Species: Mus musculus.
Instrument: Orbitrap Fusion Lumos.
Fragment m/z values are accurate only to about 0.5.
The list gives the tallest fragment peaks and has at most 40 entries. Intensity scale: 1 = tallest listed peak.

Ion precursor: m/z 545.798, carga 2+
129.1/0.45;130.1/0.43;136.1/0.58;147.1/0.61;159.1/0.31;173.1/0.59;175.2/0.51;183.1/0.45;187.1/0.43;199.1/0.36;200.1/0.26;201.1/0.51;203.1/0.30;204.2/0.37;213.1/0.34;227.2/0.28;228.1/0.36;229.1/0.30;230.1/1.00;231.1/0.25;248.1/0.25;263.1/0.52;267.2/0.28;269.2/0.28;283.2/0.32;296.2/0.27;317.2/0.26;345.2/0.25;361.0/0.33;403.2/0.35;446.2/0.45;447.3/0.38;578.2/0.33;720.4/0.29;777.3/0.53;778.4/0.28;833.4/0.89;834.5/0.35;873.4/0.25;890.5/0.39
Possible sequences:
* VTGIPT[Phospho]PVVK [confident]
Elemental formula: C47H84N11O16P; Monoisotopic mass: 1089.5835 Da; From protein: Titin (Ttn, A2ASS6)
Matched peaks: [(230.1, "a3+"), (833.4, "y7+"), (147.1, "y1+"), (173.1, "a2+"), (201.1, "b2+"), (129.1, "y1-H2O+"), (183.1, "b2-H2O+"), (890.5, "y8+"), (228.1, "y2-H2O+"), (834.5, "y7+ isotope"), (361.0, "y6++"), (720.4, "y6+"), (345.2, "y3+"), (873.4, "y8-NH3+")]